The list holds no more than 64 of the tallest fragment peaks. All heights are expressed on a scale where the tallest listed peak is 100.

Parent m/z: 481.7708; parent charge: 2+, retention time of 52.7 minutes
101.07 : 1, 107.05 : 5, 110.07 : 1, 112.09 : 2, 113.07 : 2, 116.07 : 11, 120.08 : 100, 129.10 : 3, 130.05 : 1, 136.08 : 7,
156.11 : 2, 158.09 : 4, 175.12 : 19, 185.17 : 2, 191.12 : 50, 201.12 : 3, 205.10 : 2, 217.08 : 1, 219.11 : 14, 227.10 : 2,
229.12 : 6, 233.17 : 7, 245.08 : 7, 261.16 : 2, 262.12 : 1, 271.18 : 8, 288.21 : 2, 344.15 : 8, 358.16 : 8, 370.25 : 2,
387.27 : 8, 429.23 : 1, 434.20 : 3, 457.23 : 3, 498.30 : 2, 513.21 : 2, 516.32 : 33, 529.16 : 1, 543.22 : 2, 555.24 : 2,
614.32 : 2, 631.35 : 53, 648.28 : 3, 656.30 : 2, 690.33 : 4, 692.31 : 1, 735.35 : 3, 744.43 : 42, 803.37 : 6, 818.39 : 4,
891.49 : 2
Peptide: AFIDEVIR (0.99)
PTMs: none
Precursor mass error: +3.9 ppm
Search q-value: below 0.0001
Observed mass: 961.527 Da
Assignments:
175.12  y1
288.21  y2
387.27  y3
516.32  y4
631.35  y5
744.43  y6
891.49  y7
219.11  b2
158.09  y1-NH3
271.18  y2-NH3
370.25  y3-NH3
498.30  y4-H2O
614.32  y5-NH3
191.12  a2
201.12  ID-CO internal
217.08  DE-CO internal
229.12  ID internal
233.17  FI-CO internal
245.08  DE internal
261.16  FI internal
344.15  DEV internal
358.16  IDE internal
457.23  IDEV internal
112.09  immonium R-NH3
120.08  immonium F

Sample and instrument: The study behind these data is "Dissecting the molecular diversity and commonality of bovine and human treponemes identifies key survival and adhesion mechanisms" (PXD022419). Sample details: material: cell pellet. Proteins were digested with trypsin. Instrument | Q Exactive.